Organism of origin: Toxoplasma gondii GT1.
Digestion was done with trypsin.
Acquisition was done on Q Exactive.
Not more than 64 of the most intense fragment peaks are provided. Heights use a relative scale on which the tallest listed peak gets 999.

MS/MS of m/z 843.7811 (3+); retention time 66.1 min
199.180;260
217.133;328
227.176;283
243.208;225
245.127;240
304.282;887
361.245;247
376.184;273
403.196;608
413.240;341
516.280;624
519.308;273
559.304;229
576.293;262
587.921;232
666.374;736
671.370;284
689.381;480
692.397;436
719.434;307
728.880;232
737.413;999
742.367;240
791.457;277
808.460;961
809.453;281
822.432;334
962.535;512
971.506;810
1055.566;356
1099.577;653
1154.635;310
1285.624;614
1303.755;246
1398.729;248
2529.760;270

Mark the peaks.
361.245 is y3, 519.308 is y5, 666.374 is y6, 737.413 is y7, 808.460 is y8, 971.506 is y9, 1099.577 is y11, 1285.624 is y13, 1398.729 is y14, 227.176 is b2, 576.293 is b5, 689.381 is b6, 671.370 is b6-H2O, 199.180 is a2, 217.133 is PF-CO internal, 245.127 is PF internal, 376.184 is LFD internal

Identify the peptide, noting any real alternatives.
LLFDSLPTPFLGEGAYAAFSALTK [almost certain, 99%]

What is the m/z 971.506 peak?
The peak at m/z 971.506 is y9: the last 9 residues (YAAFSALTK), charge 1+.

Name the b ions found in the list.
b2, b5 and b6.

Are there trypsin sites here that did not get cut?
There are none.

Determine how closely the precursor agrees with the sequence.
Theoretical m/z = 843.7807, thus error = +0.5 ppm.